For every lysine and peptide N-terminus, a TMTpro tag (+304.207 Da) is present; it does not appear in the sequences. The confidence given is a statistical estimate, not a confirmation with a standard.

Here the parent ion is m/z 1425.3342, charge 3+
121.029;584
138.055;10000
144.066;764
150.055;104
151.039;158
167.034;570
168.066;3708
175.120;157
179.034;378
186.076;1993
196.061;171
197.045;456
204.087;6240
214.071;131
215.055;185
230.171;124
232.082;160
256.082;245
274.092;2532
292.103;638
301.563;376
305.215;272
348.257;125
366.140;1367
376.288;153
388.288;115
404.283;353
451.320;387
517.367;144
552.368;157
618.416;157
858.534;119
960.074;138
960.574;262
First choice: VLTLANFTTK with an N-glycan of about 2556 Da, composition not settled, taking the precursor as the M+2 isotope peak (fairly confident, 90%)
Measured neutral mass: 4272.981 Da
Ions assigned:
451.320	y(1)
552.368	y(2)
404.283	b(1)
517.367	b(2)
618.416	b(3)
376.288	a(1)
138.055	HexNAc fragment
144.066	HexNAc fragment
168.066	HexNAc-2H2O
186.076	HexNAc-H2O
204.087	HexNAc
366.140	HexHexNAc
858.534	Y0++
960.074	Y1++
305.215	tag ion
960.574	Y1++ isotope

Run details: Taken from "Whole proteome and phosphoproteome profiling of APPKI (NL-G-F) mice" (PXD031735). The sample comes from Mus musculus. The sample: material: brain. Enzymatic digestion was performed using trypsin. Precursors were fragmented using HCD; instrument: Q Exactive HF.